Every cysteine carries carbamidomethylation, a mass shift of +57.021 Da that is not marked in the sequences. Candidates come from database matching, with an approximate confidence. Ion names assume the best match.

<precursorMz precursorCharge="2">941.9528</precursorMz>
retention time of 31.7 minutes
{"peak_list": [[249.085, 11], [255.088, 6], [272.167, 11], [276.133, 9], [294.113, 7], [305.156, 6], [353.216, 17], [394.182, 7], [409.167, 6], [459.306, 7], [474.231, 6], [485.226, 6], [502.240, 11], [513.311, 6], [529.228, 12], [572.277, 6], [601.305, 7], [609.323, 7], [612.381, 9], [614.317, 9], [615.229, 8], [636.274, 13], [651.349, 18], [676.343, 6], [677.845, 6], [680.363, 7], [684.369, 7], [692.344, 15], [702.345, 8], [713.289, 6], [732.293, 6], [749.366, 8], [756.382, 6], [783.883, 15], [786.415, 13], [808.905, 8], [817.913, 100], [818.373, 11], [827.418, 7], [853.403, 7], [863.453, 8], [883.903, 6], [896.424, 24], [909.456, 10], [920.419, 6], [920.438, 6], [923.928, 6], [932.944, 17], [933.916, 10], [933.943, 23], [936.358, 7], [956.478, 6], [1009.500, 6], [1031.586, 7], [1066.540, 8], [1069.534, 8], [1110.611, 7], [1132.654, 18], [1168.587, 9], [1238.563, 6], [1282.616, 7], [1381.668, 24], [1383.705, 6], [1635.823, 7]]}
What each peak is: 636.274 [y5] | 749.366 [y6] | 896.424 [y7] | 1009.500 [y8] | 1066.540 [y9] | 1282.616 [y11] | 1381.668 [y12] | 817.913 [y15^2] | 502.240 [b5] | 601.305 [b6] | 572.277 [y5-64] | 808.905 [y15-18^2] | 932.944 [precursor-18^2]
Candidates, best first:
  M(ox)TPGVVDTGLFINM(ox)AER: almost certain, 99%
Modified residues: oxidation on M1 and oxidation on M14; Cleavages seen: 8 of 16; From protein: Ribose-5-phosphate isomerase (Rpia, P47968); Residues: 270-286; Taxon: Mus musculus; Measured neutral mass: 1881.891 Da; Residues the ladder does not order: M1-T2, P3-V5, D7-T8, N13-R17

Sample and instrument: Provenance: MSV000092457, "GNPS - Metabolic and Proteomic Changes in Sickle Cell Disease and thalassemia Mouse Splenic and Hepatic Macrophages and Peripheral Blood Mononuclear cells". The sample is from Mus musculus. Sample details: material: spleen macrophages; health: beta-thalassemia; genotype: Hbbth3/+ (heterozygous beta1/beta2 globin deletion). Digest: trypsin. These spectra were measured on timsTOF Pro 2.